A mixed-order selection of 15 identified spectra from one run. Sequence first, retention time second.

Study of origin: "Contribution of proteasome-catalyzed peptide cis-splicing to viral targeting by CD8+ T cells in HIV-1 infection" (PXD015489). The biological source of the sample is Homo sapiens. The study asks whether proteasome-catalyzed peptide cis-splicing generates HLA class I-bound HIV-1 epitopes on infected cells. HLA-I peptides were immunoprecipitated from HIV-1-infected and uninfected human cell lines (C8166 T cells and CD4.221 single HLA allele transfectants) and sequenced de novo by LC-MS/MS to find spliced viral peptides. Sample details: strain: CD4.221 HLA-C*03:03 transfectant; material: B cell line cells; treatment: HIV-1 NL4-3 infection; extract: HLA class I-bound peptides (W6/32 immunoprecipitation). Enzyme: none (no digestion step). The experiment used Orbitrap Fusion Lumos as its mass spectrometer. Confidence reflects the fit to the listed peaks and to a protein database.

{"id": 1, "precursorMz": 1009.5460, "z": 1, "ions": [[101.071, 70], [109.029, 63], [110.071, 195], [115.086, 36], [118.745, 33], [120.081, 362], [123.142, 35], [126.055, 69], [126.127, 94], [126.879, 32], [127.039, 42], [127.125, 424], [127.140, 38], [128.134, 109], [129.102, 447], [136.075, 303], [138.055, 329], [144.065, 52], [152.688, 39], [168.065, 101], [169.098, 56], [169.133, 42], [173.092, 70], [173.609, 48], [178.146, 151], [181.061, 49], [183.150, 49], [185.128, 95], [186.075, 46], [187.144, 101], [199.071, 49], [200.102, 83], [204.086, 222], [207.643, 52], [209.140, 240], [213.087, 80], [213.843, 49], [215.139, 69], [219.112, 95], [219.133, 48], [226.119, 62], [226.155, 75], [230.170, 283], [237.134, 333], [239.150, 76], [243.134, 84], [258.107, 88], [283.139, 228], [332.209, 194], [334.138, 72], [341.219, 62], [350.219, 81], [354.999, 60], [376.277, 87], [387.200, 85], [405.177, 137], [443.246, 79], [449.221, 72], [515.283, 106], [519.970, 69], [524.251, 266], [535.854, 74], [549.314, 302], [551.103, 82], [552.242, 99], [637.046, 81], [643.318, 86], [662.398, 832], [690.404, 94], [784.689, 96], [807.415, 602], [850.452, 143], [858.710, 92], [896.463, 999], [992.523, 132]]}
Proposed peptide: FAEGFVRAL
Reliability: 0.98
Assignments: 120.08: immonium F; 185.13: y2-H2O+; 219.11: b2+; 258.11: AEG internal; 334.14: EGF internal; 405.18: b4+; 524.25: a5+; 552.24: b5+; 662.40: y6+; 807.42: b7+; 992.52: p-NH3+
tR = 82.6 min

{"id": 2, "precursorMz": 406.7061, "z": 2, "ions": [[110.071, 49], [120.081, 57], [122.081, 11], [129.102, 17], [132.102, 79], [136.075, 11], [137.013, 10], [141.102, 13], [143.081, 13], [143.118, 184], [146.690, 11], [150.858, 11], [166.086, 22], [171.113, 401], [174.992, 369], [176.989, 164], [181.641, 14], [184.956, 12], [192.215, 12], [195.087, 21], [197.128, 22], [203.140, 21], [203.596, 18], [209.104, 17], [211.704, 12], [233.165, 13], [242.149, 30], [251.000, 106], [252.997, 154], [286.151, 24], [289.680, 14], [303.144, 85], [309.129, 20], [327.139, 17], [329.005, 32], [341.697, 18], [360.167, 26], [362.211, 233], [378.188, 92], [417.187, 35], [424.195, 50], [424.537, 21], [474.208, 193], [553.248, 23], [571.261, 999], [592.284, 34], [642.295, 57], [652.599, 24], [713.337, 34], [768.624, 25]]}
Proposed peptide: VAAPGGGHF
Reliability: 0.99
Assignments: 110.07: immonium H; 120.08: immonium F; 143.08: AA internal; 143.12: a2+; 166.09: y1+; 171.11: b2+; 195.09: GH internal; 242.15: b3+; 303.14: y2+; 309.13: GGGH internal; 360.17: y3+; 417.19: y4+; 474.21: y5+; 571.26: y6+; 642.30: y7+; 713.34: y8+
tR = 40.9 min

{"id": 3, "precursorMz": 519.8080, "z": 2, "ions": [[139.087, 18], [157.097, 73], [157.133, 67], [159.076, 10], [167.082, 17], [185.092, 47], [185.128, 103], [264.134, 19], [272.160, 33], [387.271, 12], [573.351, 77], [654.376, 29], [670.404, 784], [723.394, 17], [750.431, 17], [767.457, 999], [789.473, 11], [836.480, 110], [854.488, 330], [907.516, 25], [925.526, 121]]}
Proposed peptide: LASPPWRVL
Reliability: 0.99
Assignments: 157.10: SP-CO internal; 157.13: a2+; 159.08: AS internal; 167.08: SP-H2O internal; 185.09: SP internal; 185.13: b2+; 272.16: b3+; 387.27: y3+; 573.35: y4+; 670.40: y5+; 750.43: y6-NH3+; 767.46: y6+; 836.48: y7-H2O+; 854.49: y7+; 907.52: b8+; 925.53: y8+
tR = 82.7 min

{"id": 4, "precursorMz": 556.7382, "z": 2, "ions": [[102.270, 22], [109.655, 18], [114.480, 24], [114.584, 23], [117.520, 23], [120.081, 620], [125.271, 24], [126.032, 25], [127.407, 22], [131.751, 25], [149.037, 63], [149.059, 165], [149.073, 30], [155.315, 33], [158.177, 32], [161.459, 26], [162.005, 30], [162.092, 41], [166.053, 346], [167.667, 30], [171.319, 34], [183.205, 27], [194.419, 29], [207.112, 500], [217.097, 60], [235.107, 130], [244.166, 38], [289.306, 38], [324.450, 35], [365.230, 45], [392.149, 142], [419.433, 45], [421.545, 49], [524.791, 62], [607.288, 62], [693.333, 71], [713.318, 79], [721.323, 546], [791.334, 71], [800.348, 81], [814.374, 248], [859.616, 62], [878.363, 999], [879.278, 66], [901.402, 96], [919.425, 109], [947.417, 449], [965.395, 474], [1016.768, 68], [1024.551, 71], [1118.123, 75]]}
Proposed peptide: FSSERNPEM(+15.99)
Reliability: 0.99
Assignments: 120.08: immonium F; 166.05: y1+; 207.11: a2+; 217.10: b2-H2O+; 235.11: b2+; 392.15: y3+; 607.29: b5+; 693.33: a6+; 721.32: b6+; 791.33: y6+; 878.36: y7+; 901.40: y8-CH4SO+; 919.43: a8+; 947.42: b8+; 965.40: y8+
tR = 26.8 min

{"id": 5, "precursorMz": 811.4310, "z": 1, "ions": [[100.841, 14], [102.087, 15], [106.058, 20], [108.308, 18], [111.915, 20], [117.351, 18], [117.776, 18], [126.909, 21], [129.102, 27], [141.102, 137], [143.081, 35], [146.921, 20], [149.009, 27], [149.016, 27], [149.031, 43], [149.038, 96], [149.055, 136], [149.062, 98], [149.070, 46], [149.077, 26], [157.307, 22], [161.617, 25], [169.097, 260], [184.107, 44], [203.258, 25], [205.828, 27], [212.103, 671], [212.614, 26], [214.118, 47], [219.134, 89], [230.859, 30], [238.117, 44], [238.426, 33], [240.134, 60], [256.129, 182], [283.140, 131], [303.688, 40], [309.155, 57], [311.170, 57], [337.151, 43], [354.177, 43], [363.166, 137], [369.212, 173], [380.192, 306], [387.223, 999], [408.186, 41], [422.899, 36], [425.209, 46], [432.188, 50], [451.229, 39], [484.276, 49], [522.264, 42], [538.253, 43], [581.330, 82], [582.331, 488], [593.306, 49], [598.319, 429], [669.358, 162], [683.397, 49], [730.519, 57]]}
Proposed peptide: AAAPNPASL
Reliability: 0.99
Assignments: 143.08: b2+; 214.12: b3+; 219.13: y2+; 238.12: PAS-H2O internal; 240.13: AAP internal; 256.13: PAS internal; 283.14: APN internal; 309.16: PNP internal; 311.17: b4+; 354.18: AAPN internal; 369.21: y4-H2O+; 380.19: APNP internal; 387.22: y4+; 408.19: b5-NH3+; 425.21: b5+; 522.26: b6+; 593.31: b7+; 598.32: y6+; 669.36: y7+
tR = 59.5 min

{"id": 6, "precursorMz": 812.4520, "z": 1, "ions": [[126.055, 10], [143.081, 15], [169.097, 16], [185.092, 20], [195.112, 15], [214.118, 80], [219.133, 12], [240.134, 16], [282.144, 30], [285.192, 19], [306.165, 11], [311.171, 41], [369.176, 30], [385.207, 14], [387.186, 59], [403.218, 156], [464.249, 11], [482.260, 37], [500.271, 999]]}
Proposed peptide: AAAVPPSSL
Reliability: 0.99
Assignments: 143.08: b2+; 185.09: PS internal; 195.11: PP internal; 214.12: b3+; 219.13: y2+; 282.14: PPS internal; 306.17: y3+; 369.18: PPSS internal; 385.21: y4-H2O+; 403.22: y4+; 482.26: y5-H2O+; 500.27: y5+
tR = 63.4 min

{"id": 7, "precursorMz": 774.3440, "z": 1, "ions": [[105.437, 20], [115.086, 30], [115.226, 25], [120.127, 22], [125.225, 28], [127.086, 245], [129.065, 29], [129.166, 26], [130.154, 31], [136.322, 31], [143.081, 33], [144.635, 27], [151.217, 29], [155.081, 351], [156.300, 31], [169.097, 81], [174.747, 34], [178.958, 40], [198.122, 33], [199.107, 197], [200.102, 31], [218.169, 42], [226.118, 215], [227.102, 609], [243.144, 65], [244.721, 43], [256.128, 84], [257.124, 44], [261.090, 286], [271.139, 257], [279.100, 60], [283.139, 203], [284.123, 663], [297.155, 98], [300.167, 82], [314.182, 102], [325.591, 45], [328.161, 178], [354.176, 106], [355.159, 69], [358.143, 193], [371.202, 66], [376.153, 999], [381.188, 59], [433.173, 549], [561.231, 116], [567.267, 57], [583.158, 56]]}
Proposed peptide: AAAGAGPEM
Reliability: 0.99
Assignments: 115.09: a2+; 143.08: b2+; 200.10: AAG internal; 226.12: AGP internal; 243.14: a4+; 257.12: AGAG internal; 261.09: y2-H2O+; 271.14: b4+; 279.10: y2+; 283.14: GAGP internal; 284.12: GPE internal; 355.16: AGPE internal; 358.14: y3-H2O+; 376.15: y3+; 381.19: b6-H2O+; 433.17: y4+; 561.23: y6+
tR = 38.8 min

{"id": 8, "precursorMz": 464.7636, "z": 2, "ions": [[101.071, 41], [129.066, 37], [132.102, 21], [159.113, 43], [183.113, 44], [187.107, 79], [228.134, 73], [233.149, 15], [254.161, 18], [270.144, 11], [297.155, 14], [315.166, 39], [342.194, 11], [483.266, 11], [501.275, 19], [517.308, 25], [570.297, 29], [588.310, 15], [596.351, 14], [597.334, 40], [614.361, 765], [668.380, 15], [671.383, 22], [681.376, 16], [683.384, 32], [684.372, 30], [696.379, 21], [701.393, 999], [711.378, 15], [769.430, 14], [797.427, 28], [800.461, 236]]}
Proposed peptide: GAVSPRQTL
Reliability: 0.99
Assignments: 101.07: a2+; 129.07: b2+; 132.10: y1+; 159.11: VS-CO internal; 187.11: VS internal; 228.13: b3+; 233.15: y2+; 254.16: PR internal; 297.16: b4-H2O+; 315.17: b4+; 342.19: y6-H2O++; 483.27: PRQT internal; 517.31: y4+; 596.35: y5-H2O+; 597.33: y5-NH3+; 614.36: y5+; 668.38: a7+; 683.38: y6-H2O+; 684.37: y6-NH3+; 696.38: b7+; 701.39: y6+; 769.43: a8+; 797.43: b8+; 800.46: y7+
tR = 36.5 min

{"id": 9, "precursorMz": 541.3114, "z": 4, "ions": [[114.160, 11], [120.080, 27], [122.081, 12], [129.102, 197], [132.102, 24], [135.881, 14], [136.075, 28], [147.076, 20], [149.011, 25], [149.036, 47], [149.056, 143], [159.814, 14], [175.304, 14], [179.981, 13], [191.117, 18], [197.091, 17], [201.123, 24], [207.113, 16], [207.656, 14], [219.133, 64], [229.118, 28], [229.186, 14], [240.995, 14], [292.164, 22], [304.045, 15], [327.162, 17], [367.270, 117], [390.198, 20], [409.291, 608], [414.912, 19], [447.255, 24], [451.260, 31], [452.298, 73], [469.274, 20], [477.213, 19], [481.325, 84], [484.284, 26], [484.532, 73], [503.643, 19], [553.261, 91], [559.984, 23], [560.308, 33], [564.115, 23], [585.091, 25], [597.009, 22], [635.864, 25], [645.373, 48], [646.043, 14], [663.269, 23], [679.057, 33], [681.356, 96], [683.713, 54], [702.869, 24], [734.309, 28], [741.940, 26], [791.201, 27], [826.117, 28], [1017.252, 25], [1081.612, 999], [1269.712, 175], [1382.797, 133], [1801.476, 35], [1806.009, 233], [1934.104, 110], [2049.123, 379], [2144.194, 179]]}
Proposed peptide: IDKKISRLDAELVKYKDQ
Reliability: 0.99
Assignments: 136.08: immonium Y; 147.08: y1+; 201.12: a2+; 229.12: b2+; 390.20: y3+; 447.26: y7++; 484.28: y16++++; 553.26: y4+; 645.37: y16+++; 681.36: y5+; 683.71: y17+++; 1081.61: p++; 1269.71: b11+; 1382.80: b12+; 1806.01: y15+; 1934.10: y16+; 2049.12: y17+
tR = 63.6 min

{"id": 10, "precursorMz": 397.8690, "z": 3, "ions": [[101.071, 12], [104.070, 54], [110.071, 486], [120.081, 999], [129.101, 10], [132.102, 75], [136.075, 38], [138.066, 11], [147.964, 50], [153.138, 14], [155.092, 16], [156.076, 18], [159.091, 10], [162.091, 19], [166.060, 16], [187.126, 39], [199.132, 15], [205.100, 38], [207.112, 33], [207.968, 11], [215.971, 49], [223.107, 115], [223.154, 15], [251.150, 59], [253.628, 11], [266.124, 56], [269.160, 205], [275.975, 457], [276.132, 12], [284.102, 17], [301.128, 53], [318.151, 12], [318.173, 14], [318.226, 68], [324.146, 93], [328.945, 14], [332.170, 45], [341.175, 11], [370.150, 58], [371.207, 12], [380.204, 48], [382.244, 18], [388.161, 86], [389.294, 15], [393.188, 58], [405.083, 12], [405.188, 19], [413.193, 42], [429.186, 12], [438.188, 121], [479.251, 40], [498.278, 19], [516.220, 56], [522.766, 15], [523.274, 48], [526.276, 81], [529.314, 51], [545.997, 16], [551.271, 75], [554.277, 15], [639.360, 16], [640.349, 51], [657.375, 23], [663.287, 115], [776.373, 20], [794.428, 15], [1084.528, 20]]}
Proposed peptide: FSYHQFIHL
Reliability: 0.99
Assignments: 101.07: immonium Q; 110.07: immonium H; 120.08: immonium F; 132.10: y1+; 136.08: immonium Y; 207.11: a2+; 251.15: y2-H2O+; 266.12: HQ internal; 269.16: y2+; 276.13: QF internal; 301.13: YH internal; 370.15: SYH-H2O internal; 382.24: y3+; 388.16: SYH internal; 413.19: HQF internal; 429.19: YHQ internal; 479.25: y7++; 516.22: SYHQ internal; 522.77: y8++; 526.28: HQFI internal; 529.31: y4+; 640.35: y5-NH3+; 657.38: y5+; 663.29: b5+; 794.43: y6+
tR = 82.3 min

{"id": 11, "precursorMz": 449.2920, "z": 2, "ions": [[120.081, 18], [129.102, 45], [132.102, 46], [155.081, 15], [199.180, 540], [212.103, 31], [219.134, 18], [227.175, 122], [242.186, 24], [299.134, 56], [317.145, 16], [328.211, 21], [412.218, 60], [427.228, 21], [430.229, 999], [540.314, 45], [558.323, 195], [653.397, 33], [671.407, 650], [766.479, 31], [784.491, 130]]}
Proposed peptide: LILKPGGSL
Reliability: 0.99
Assignments: 132.10: y1+; 155.08: PG internal; 199.18: a2+; 212.10: PGG internal; 219.13: y2+; 227.18: b2+; 242.19: LK internal; 299.13: PGGS internal; 412.22: y5-H2O+; 430.23: y5+; 540.31: y6-H2O+; 558.32: y6+; 653.40: y7-H2O+; 671.41: y7+; 766.48: b8+; 784.49: y8+
tR = 68.1 min

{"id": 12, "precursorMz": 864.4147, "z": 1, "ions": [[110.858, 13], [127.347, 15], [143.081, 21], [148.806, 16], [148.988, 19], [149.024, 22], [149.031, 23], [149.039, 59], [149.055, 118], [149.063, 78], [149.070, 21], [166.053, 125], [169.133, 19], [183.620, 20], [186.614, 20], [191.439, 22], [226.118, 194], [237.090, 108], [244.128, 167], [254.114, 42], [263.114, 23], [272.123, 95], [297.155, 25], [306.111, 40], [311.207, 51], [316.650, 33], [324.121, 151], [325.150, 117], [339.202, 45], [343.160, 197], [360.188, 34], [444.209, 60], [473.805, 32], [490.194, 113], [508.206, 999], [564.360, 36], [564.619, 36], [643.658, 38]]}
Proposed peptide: AATIPSSAM(+15.99)
Reliability: 0.99
Assignments: 143.08: b2+; 166.05: y1+; 237.09: y2+; 244.13: b3+; 254.11: PSS-H2O internal; 272.12: PSS internal; 306.11: y3-H2O+; 324.12: y3+; 339.20: b4-H2O+; 343.16: PSSA internal; 444.21: y5-CH4SO+; 490.19: y5-H2O+; 508.21: y5+
tR = 41.0 min

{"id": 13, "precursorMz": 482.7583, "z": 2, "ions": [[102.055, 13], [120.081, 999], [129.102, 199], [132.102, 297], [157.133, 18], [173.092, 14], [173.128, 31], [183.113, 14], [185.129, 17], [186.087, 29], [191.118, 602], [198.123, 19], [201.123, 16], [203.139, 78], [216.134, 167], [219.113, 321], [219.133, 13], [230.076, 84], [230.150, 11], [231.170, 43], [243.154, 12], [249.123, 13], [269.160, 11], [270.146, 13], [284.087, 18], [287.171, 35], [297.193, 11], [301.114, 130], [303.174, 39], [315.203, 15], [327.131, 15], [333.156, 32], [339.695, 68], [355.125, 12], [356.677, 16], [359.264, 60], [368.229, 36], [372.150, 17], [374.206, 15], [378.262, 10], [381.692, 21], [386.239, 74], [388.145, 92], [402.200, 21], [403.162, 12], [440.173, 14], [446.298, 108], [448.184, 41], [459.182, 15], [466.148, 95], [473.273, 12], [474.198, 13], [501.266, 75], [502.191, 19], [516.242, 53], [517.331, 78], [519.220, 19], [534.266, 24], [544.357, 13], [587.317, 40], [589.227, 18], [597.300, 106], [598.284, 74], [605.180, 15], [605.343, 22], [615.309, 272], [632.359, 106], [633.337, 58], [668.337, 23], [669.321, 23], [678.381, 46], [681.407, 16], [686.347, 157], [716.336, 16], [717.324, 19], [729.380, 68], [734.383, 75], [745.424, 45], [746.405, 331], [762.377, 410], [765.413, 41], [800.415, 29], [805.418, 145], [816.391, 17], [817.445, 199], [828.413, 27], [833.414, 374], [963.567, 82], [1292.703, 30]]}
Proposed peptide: FANDASKVL
Reliability: 0.99
Assignments: 120.08: immonium F; 132.10: y1+; 186.09: AN internal; 191.12: a2+; 198.12: SK-H2O internal; 216.13: SK internal; 219.11: b2+; 230.08: ND internal; 231.17: y2+; 269.16: ASK-H2O internal; 287.17: ASK internal; 297.19: SKV-H2O internal; 301.11: AND internal; 315.20: SKV internal; 333.16: b3+; 359.26: y3+; 372.15: ANDA internal; 386.24: ASKV internal; 388.15: NDAS internal; 402.20: DASK internal; 446.30: y4+; 448.18: b4+; 502.19: b5-NH3+; 517.33: y5+; 519.22: b5+; 589.23: b6-NH3+; 632.36: y6+; 716.34: b7-H2O+; 717.32: b7-NH3+; 729.38: y7-NH3+; 746.41: y7+; 800.42: y8-NH3+; 805.42: a8+; 816.39: b8-NH3+; 817.45: y8+; 833.41: b8+
tR = 56.0 min

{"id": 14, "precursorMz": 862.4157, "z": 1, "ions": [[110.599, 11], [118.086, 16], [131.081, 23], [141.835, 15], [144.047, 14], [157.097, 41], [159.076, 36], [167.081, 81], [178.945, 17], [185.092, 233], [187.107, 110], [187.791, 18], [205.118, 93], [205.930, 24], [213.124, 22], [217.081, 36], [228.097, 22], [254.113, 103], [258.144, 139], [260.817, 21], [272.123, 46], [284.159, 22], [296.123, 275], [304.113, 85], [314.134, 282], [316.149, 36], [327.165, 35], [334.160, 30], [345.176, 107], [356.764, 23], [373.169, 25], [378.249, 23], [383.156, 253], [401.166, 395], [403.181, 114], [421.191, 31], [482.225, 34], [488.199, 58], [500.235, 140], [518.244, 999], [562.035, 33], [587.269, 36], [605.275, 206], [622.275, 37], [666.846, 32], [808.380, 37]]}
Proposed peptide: SAVSPSESV
Reliability: 0.99
Assignments: 118.09: y1+; 131.08: a2+; 157.10: SP-CO internal; 159.08: b2+; 167.08: SP-H2O internal; 185.09: SP internal; 187.11: y2-H2O+; 205.12: y2+; 217.08: SE internal; 254.11: SPS-H2O internal; 258.14: b3+; 272.12: SPS internal; 284.16: VSP internal; 296.12: PSE-H2O internal; 304.11: SES internal; 314.13: PSE internal; 316.15: y3-H2O+; 327.17: b4-H2O+; 334.16: y3+; 345.18: b4+; 401.17: SPSE internal; 403.18: y4-H2O+; 421.19: y4+; 500.24: y5-H2O+; 518.24: y5+; 587.27: y6-H2O+; 605.28: y6+
tR = 44.0 min

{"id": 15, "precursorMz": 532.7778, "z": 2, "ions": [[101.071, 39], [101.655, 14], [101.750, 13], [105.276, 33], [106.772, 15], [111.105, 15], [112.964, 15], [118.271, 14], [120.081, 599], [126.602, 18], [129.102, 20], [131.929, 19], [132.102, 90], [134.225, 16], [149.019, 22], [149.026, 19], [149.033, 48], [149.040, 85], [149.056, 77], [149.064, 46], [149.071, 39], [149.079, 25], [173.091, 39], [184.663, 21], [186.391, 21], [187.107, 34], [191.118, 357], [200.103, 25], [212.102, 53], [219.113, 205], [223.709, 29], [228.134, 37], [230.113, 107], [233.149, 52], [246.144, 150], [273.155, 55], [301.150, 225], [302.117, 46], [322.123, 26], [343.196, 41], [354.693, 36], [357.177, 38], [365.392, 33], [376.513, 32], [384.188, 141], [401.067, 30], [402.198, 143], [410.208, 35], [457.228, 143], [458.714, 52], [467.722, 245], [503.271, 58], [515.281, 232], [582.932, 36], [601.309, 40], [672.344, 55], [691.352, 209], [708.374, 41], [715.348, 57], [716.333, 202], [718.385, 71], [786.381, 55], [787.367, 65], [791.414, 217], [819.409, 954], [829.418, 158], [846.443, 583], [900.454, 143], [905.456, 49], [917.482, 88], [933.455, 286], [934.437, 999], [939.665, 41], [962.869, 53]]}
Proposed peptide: FAQRTSQNL
Reliability: 0.99
Assignments: 101.07: immonium Q; 120.08: immonium F; 132.10: y1+; 191.12: a2+; 200.10: AQ internal; 219.11: b2+; 228.13: y2-H2O+; 246.14: y2+; 357.18: y3-NH3+; 410.21: b7++; 458.71: b8-NH3++; 503.27: b4+; 691.35: b6+; 718.39: y6+; 791.41: a7+; 819.41: b7+; 829.42: y7-NH3+; 846.44: y7+; 900.45: y8-NH3+; 905.46: a8+; 917.48: y8+; 933.46: b8+
tR = 35.5 min